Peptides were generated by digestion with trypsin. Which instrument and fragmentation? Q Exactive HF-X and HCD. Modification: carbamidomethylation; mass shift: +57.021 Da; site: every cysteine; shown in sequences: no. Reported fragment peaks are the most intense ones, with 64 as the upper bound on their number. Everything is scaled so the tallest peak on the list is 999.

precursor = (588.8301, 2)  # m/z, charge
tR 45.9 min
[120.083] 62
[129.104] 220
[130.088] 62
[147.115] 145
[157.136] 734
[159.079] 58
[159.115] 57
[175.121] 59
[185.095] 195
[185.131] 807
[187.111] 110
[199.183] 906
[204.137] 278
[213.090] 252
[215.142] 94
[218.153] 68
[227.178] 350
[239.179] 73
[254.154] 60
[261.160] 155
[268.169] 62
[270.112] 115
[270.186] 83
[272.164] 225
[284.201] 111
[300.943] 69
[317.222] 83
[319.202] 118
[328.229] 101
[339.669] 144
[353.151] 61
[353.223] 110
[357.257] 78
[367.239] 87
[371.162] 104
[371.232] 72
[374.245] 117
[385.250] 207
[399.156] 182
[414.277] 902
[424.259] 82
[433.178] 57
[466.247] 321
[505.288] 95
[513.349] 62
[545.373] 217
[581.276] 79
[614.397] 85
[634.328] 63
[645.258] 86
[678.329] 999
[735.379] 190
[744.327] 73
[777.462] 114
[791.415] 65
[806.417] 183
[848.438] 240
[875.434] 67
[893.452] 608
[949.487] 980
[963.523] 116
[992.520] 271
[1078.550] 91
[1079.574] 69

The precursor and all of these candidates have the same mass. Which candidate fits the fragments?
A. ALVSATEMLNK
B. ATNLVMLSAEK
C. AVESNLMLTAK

A (ALVSATEMLNK). Count of matched b and y ions: 12 for A, 1 for B and 3 for C.

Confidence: 0.90
Matched peaks:
185.131,b2
157.136,a2
893.452,y8
992.520,y9
129.104,y1-H2O
735.379,y6
806.417,y7
261.160,y2
147.115,y1
374.245,y3
284.201,b3
353.223,b4-H2O
505.288,y4
424.259,b5-H2O
371.232,b4
875.434,y8-H2O
634.328,y5
130.088,y1-NH3
433.178,internal-ATEM